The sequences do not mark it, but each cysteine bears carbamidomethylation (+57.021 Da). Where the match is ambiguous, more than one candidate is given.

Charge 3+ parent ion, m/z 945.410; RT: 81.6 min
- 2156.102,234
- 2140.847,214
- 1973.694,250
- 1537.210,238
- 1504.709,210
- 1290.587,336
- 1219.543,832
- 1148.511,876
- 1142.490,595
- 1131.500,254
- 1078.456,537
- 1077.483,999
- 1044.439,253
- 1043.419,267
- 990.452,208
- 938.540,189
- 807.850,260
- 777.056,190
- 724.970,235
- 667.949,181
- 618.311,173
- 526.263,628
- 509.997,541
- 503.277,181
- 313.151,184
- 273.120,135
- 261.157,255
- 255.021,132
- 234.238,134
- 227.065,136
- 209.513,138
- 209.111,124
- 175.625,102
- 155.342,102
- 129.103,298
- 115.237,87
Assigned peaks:
261.157,y2
503.277,y4
618.311,y5
990.452,y8
1077.483,y9
1148.511,y10
1219.543,y11
1290.587,y12
313.151,b4
526.263,b7
1043.419,b12
1142.490,b13
129.103,y1-H2O
273.120,int. GSQ
Top hit: PGSAGGVGDCQGVEGSQAAASENEDLENK picked at isotope +1
Confidence: 90%
Formula: C111H177N35O50S
Share of listed intensity explained: 56%
Protein match: Protein TMED8 (TMED8, Q6PL24)
Residues: 19-47
Protein's organism: Homo sapiens
Residues the ladder does not order: P1-A4, G5-V7, G8-G12, E14-Q17, E22-E24, L26-E27, N28-K29

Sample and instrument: The analysed material came from Homo sapiens. The sample: strain: HEK293T; material: cells; method: Q Exactive, data-dependent MS/MS. Proteins were digested with trypsin. Precursor fragmentation: HCD.